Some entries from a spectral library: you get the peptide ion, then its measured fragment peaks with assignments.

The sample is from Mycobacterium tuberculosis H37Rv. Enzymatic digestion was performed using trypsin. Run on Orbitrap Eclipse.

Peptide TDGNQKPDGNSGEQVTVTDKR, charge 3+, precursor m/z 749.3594
120.081=88, 129.066=116, 129.102=187, 136.076=127, 171.077=122,
173.129=93 (VT-28 internal), 175.119=370 (y1), 181.650=85, 181.669=97, 183.112=72 (VT-18 internal),
185.092=82 (PD-28 internal), 187.072=118 (GE internal), 201.123=79 (VT internal), 213.087=94 (PD internal), 217.082=186 (b2),
221.129=76, 229.118=90, 240.135=72, 246.156=115, 258.109=149 (EQ internal),
261.159=109, 272.172=127, 303.215=985 (y2), 330.192=999, 359.208=94,
360.205=75 (y6^2), 388.148=109 (b4), 401.169=88, 418.242=73 (y3), 431.241=80,
445.257=138, 446.243=84, 458.273=149, 459.270=81, 463.269=143,
465.260=97 (y8-17^2), 499.184=85 (b5-17), 499.314=125, 516.202=90 (b5), 517.279=94,
519.291=207 (y4), 561.249=79, 573.305=127, 618.353=188 (y5), 717.361=80,
719.406=884 (y6), 731.441=213, 785.323=85, 802.392=84, 818.472=429 (y7),
819.463=137, 886.404=155, 918.435=76, 929.502=130 (y8-17), 934.430=136,
935.432=140, 946.531=255 (y8), 985.468=80, 999.432=145, 1000.559=77,
1097.485=79, 1132.574=115, 1217.644=76, 1300.560=77 (b13)
P(correct): 99%